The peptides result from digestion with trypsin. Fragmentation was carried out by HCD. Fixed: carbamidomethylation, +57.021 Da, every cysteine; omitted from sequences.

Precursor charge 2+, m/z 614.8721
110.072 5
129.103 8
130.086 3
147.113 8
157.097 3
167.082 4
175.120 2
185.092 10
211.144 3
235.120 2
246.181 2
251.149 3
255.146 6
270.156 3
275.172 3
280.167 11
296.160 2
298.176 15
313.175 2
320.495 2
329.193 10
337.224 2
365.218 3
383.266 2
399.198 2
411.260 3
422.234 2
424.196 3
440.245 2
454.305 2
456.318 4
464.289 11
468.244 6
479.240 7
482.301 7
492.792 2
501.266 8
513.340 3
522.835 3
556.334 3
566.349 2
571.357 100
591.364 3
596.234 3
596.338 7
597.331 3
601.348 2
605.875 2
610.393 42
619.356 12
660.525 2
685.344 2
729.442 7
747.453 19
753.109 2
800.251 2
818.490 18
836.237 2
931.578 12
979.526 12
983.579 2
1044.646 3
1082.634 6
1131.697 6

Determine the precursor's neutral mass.
1227.730 Da, from (m/z − 1.00728) × 2.

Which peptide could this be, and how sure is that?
{"PSLLAHPGPLVK": "high"}

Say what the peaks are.
m/z 110.072: Imm-H
m/z 129.103: y1-H2O+
m/z 130.086: y1-NH3+
m/z 147.113: y1+
m/z 157.097: a2+
m/z 167.082: b2-H2O+
m/z 185.092: b2+
m/z 211.144: internal PL
m/z 235.120: internal HP
m/z 246.181: y2+
m/z 280.167: b3-H2O+
m/z 298.176: b3+
m/z 365.218: internal PGPL
m/z 383.266: a4+
m/z 411.260: b4+
m/z 454.305: a5+
m/z 456.318: y4+
m/z 464.289: b5-H2O+
m/z 482.301: b5+
m/z 513.340: y5+
m/z 522.835: y10++
m/z 566.349: y11++
m/z 591.364: a6+
m/z 601.348: b6-H2O+
m/z 605.875: prec-H2O++
m/z 610.393: y6+
m/z 619.356: b6+
m/z 747.453: y7+
m/z 818.490: y8+
m/z 931.578: y9+
m/z 983.579: b10+
m/z 1044.646: y10+
m/z 1082.634: b11+
m/z 1131.697: y11+

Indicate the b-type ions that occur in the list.
b2, b3, b4, b5, b6, b10 and b11.

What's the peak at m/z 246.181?
The m/z 246.181 peak is y2+, meaning the last 2 residues (VK), charge 1+.

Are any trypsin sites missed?
No site was missed.

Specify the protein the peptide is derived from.
Killer cell immunoglobulin-like receptor 3DS1 (KIR3DS1, Q14943), residues 124 to 135 (shared; other genes: 5).